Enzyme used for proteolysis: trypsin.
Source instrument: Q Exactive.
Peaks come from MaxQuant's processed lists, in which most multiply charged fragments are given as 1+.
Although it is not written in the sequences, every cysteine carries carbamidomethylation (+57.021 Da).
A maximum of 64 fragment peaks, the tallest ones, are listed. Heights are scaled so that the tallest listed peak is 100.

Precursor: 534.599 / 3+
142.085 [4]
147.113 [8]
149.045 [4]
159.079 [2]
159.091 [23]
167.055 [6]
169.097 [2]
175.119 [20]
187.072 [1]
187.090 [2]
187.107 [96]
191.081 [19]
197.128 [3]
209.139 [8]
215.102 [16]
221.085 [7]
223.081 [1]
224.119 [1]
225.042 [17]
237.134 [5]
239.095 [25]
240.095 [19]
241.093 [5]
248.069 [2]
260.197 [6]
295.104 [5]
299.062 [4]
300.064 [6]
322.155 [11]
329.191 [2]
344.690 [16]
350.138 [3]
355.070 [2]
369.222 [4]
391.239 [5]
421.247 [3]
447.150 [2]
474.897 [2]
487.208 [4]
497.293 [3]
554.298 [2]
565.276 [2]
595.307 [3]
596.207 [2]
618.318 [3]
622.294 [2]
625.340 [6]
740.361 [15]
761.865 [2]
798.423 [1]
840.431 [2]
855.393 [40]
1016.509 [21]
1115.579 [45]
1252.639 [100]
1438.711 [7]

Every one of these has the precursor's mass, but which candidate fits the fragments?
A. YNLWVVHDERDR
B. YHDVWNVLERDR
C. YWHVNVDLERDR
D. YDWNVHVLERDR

Answer: C
Ion types: b and y; matched: 2 for A, 3 for B, 7 for C and 3 for D.

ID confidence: high
Fragment ions:
1252.639,y10
1115.579,y9
159.091,imm. W
1016.509,y8
175.119,y1
344.690,y5^2+
322.155,a2
1438.711,y11
487.208,b3